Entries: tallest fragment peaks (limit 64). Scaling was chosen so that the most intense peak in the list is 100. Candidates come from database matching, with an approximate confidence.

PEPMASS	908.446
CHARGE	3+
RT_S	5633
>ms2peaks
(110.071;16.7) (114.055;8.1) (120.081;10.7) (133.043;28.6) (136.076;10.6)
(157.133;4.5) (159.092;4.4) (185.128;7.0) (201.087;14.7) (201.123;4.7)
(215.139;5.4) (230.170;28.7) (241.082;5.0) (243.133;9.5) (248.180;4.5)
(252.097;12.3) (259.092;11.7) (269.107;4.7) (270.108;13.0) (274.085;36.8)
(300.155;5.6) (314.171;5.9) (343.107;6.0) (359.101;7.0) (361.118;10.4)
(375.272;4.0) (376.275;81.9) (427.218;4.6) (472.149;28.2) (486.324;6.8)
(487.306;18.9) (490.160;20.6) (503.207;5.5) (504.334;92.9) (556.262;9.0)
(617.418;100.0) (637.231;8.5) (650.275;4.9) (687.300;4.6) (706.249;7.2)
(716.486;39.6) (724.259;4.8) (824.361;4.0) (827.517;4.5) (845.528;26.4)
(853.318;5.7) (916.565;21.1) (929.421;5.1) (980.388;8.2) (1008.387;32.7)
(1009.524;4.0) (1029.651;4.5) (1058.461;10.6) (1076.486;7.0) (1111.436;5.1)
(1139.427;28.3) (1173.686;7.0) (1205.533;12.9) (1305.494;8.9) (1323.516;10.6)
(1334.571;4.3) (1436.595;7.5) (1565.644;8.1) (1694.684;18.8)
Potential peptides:
#1 (+42.01)-AC(+57.02)SEFSFHMPSLEELAEVLQK(+229.16)	99%
Modifications: acetylation on the N-terminus, carbamidomethylation on C2 and a TMT 6/10/11-plex tag on K21 | Theoretical neutral mass: 2722.3185 Da | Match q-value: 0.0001 | Precursor neutral mass: 2722.316 Da
Peak assignments: 376.275 y1 | 504.334 y2 | 617.418 y3 | 716.486 y4 | 845.528 y5 | 916.565 y6 | 1029.651 y7 | 114.055 b1 | 274.085 b2 | 361.118 b3 | 490.160 b4 | 637.231 b5 | 724.259 b6 | 1008.387 b8 | 1139.427 b9 | 1323.516 b11 | 1436.595 b12 | 1565.644 b13 | 1694.684 b14 | 486.324 y2-H2O | 487.306 y2-NH3 | 827.517 y5-H2O | 343.107 b3-H2O | 472.149 b4-H2O | 706.249 b6-H2O | 853.318 b7-H2O | 1305.494 b11-H2O | 980.388 a8 | 1111.436 a9 | 157.133 internal LA-CO | 185.128 internal LA | 201.087 internal AE | 201.123 internal SL | 215.139 internal LE-CO | 241.082 internal EE-H2O | 243.133 internal LE | 259.092 internal EE | 269.107 internal HM | 300.155 internal AEV | 314.171 internal ELA | 427.218 internal PSLE | 503.207 internal SFHM | 556.262 internal PSLEE | 110.071 imm H | 120.081 imm F | 133.043 imm C(cam) | 230.170 tag ion

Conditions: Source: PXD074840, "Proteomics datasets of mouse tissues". The biological source of the sample is Mus musculus. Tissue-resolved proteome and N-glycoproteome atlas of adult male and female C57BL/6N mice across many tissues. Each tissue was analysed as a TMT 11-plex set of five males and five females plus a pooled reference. The sample: strain: C57BL/6N; sex: male and female mixed in TMT set. Cleavage enzyme: trypsin. Instrument: Orbitrap Exploris 240, HCD.